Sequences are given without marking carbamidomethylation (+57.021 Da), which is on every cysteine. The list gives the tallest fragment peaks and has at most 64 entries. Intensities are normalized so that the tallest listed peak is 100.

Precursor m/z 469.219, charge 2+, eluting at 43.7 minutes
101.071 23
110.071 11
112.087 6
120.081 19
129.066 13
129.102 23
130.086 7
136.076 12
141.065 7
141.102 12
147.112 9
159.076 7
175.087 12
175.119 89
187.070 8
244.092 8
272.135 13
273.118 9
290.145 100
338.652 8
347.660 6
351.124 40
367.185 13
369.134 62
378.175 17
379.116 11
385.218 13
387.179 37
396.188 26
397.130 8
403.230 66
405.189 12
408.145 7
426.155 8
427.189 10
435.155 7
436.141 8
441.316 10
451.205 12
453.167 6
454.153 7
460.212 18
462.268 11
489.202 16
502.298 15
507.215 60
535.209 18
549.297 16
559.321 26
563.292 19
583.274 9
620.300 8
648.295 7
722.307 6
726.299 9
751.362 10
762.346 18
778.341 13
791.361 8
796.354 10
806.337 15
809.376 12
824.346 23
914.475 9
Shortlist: {"GAPEGVIDR and an aluminium ion in place of three protons (+23.958 Da), position not fixed by the fragments": "highly likely"}
Fragment ions:
175.119  y1
290.145  y2
403.230  y3
502.298  y4
559.321  y5
809.376  y7
405.189  y7++
129.066  b2
379.116  b4
436.141  b5
535.209  b6
648.295  b7
272.135  y2-H2O
273.118  y2-NH3
385.218  y3-H2O
347.660  y6-H2O++
791.361  y7-H2O
396.188  y7-H2O++
101.071  a2
351.124  a4
408.145  a5
507.215  a6
620.300  a7
460.212  parent-H2O++
112.087  immonium R-NH3

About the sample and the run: The specimen is from Mus musculus. Recorded for this sample: genotype: wild type; material: skeletal muscle; extract: integral membrane fraction (carbonate-extracted); time: adult. The protease here was trypsin.